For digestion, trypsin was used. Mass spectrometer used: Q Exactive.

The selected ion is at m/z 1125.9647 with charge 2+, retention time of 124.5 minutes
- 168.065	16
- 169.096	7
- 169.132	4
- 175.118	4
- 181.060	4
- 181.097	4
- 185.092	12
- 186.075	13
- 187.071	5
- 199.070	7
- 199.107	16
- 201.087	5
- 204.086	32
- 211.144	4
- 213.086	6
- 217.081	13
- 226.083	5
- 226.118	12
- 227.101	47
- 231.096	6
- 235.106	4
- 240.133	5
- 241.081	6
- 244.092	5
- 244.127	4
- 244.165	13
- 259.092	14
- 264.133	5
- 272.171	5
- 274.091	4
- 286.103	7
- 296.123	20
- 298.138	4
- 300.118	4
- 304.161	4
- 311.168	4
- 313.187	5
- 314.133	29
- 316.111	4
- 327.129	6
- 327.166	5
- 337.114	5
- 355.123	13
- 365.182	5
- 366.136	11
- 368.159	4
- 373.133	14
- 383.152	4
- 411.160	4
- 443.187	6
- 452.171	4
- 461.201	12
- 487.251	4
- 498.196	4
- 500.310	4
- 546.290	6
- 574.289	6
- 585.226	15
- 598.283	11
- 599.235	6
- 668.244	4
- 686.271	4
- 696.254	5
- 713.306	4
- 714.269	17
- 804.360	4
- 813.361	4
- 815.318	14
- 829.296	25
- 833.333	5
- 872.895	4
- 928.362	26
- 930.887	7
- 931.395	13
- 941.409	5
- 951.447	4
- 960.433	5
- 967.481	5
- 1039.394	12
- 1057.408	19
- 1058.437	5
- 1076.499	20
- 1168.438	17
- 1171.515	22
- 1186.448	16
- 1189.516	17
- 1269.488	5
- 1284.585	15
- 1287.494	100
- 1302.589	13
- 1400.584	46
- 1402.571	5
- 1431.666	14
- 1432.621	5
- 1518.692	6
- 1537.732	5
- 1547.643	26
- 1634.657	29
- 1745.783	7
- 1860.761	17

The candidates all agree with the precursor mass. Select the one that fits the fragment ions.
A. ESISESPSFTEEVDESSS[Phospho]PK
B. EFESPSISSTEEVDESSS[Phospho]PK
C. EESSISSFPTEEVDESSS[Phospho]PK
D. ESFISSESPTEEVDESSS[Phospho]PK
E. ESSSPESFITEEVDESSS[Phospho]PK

Answer: E
Match counts for b and y ions: 11 for A, 10 for B, 11 for C, 11 for D and 15 for E.

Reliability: almost certain, 99%
Explained peaks: [(185.092, "internal SP"), (199.070, "b2-18"), (199.107, "internal PE-28"), (213.086, "internal TE-18"), (217.081, "b2"), (227.101, "internal PE"), (231.096, "internal TE"), (235.106, "internal SF"), (241.081, "internal EE-18"), (244.165, "y2"), (259.092, "internal EE"), (286.103, "b3-18"), (296.123, "internal SPE-18"), (313.187, "y3-98"), (314.133, "internal SPE"), (373.133, "b4-18"), (411.160, "y3"), (461.201, "internal PESF"), (487.251, "y5-98"), (498.196, "y4"), (574.289, "internal PESFI"), (585.226, "y5"), (599.235, "b6-18"), (696.254, "y6-18"), (714.269, "y6"), (829.296, "y7"), (833.333, "b8-18"), (928.362, "y8"), (930.887, "y16^2"), (931.395, "y16^2+i"), (1039.394, "y9-18"), (1057.408, "y9"), (1168.438, "y10-18"), (1186.448, "y10"), (1189.516, "y11-98"), (1269.488, "y11-18"), (1287.494, "y11"), (1302.589, "y12-98"), (1400.584, "y12"), (1547.643, "y13"), (1860.761, "y16")]